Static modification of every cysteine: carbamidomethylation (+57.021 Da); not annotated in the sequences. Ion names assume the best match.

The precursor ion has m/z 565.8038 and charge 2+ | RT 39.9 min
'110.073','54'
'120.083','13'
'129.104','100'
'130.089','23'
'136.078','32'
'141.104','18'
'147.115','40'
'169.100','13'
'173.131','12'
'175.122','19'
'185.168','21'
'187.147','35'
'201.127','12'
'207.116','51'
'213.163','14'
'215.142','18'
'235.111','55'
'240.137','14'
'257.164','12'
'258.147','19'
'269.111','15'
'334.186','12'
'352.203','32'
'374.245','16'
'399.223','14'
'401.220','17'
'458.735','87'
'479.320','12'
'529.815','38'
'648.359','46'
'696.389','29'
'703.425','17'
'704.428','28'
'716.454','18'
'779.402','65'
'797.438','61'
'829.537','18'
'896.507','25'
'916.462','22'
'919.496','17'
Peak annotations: y1 +R at 175.122, y6 at 648.359, y7 +M at 779.402, y8 +H at 916.462, y8++ at 458.735, b2 +TL at 215.142, b3 +H at 352.203, y2-NH3 at 257.164, a2 at 187.147, imm H at 110.073
Call: TLHMSMVGVR, very likely
PTMs: none
Molecular formula: C47H83N15O13S2
Mass error: +17.2 ppm
Intensity explained: 34%
Backbone bonds with an ion: 4 of 9
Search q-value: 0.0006
Protein: Transcription-repair-coupling factor (mfd, A0A2X0SDE7)
Organism: Brochothrix thermosphacta
Neutral mass: 1129.593 Da
Order not shown by the fragments: T1-L2, S5-V9

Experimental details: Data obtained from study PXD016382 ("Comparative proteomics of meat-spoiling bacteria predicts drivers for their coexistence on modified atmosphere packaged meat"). Protein digestion was performed with trypsin. Data were collected with HCD fragmentation on Q Exactive HF-X.